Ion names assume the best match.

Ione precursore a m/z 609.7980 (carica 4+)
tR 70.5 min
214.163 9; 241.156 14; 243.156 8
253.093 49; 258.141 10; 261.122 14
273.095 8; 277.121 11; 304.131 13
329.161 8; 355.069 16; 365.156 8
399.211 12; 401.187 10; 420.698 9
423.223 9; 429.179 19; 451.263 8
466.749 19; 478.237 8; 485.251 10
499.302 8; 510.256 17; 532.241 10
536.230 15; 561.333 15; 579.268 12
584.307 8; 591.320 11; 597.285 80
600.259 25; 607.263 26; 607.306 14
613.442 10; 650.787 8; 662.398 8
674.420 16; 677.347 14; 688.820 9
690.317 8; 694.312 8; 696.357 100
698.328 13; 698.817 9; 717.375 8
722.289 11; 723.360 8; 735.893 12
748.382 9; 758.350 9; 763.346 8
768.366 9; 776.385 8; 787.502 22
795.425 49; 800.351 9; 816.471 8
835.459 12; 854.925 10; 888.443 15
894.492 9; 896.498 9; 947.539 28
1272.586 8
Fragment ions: 423.223 y3 +FEK | 510.256 y4 +S | 597.285 y5 +S | 696.357 y6 +V | 795.425 y7 +V | 894.492 y8 +V | 253.093 b2 +HD | 536.230 b4 +PW | 607.263 b5 +A | 304.131 b5++ | 722.289 b6 +D | 600.259 b10++ | 258.141 y2-H2O | 698.817 b12-NH3++ | 579.268 a5
Top candidate: HDPWADSKDFLTEVVVSSFEK (prob. 99%)
Modifications: none
Chemical formula: C111H162N26O36
Precursor error: -0.7 ppm
Bonds covered: 11 of 20
Precursor neutral mass: 2435.163 Da

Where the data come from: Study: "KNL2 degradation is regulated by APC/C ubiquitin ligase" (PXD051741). The material is from Arabidopsis thaliana. The digesting enzyme was trypsin. Data were collected on maXis.